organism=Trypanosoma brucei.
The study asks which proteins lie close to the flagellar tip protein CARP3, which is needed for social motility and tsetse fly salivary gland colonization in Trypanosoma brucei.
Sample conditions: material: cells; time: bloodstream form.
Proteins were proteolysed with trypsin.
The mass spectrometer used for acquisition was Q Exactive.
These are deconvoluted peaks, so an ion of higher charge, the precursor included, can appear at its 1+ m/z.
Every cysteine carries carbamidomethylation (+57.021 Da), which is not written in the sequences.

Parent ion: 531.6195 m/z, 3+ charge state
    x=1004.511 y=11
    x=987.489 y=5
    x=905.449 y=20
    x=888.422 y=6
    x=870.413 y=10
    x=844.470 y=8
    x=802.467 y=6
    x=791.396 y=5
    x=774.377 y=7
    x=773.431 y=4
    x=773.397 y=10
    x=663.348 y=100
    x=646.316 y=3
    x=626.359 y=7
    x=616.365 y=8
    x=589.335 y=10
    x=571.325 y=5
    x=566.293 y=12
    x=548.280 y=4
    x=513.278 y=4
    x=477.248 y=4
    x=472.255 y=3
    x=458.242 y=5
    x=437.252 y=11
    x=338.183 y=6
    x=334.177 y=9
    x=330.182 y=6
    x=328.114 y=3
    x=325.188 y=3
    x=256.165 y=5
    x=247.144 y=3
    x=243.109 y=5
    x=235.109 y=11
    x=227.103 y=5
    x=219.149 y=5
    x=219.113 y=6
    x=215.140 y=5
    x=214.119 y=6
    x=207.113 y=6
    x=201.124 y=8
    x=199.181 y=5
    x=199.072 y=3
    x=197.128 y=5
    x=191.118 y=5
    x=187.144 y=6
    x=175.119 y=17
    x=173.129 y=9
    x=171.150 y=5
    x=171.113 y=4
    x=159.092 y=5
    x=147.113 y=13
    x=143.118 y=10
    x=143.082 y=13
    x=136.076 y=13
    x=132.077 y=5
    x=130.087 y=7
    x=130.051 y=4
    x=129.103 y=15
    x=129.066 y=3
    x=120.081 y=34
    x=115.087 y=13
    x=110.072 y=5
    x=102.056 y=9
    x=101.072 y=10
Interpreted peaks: 101.072 is Q immonium, 102.056 is E immonium, 115.087 is a2, 120.081 is F immonium, 136.076 is Y immonium, 143.082 is b2, 173.129 is internal-LS-CO, 175.119 is y1, 201.124 is internal-LS, 207.113 is internal-SF-CO, 214.119 is internal-VN, 219.149 is internal-FV-CO, 227.103 is internal-PE, 235.109 is internal-SF, 243.109 is internal-NQ, 247.144 is internal-FV, 256.165 is b3, 325.188 is b4-H2O, 334.177 is internal-SFV, 338.183 is y2, 437.252 is y3, 472.255 is b5-H2O, 548.280 is y4-H2O, 566.293 is y4, 571.325 is b6-H2O, 589.335 is b6, 646.316 is y5-NH3, 663.348 is y5, 773.397 is y6-H2O, 774.377 is y6-NH3, 888.422 is y7-NH3, 905.449 is y7, 987.489 is y8-NH3, 1004.511 is y8
Interpretation: AALSFVVNQPEVYR (near certain, 99%)
Theoretical neutral mass: 1591.8358 Da
Precursor mass error: +0.5 ppm
Share of listed intensity explained: 69%
Cleavages seen: 9 of 13
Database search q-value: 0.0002
Species: Trypanosoma brucei
Observed mass: 1591.837 Da